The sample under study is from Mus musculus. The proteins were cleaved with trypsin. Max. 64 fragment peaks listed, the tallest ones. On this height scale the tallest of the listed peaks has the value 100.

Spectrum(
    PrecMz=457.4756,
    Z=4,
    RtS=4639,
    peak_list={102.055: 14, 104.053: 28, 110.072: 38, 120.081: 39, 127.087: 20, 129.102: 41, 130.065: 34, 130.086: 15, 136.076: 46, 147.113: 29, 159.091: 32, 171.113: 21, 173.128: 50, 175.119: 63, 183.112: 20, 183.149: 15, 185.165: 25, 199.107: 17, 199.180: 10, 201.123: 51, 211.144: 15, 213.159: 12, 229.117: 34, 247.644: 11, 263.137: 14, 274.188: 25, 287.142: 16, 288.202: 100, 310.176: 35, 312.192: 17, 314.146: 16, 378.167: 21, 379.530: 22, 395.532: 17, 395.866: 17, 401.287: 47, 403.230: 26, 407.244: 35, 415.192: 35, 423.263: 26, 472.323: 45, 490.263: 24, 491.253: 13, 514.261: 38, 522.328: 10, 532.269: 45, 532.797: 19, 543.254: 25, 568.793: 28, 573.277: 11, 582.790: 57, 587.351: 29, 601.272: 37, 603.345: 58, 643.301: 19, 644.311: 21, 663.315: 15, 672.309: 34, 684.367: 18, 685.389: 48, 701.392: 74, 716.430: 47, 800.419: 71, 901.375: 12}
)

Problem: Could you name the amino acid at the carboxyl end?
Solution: Arginine (R)

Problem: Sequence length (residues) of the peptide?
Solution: A total of 14 residues.

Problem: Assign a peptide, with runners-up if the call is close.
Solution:
1. DRLEEVREHMEEVR (very strong, 99%)

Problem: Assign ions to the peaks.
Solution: y1 (175.12), y2 (274.19), y3 (403.23), y4 (532.27), y5 (663.32), y8 2+ (543.25), y9 3+ (395.53), b4 (514.26), b5 (643.30), b9 2+ (582.79), E immonium (102.06), M immonium (104.05), H immonium (110.07), y9 3+ isotope (395.87)
Apparently also in the isolation window: REEWANDALLR/3 at m/z 458.24, with y2 (288.20), y3 (401.29), b3 (415.19), y4 (472.32), y5 (587.35), b4 (601.27), b5 (672.31), y6 (701.39), b7 (901.38)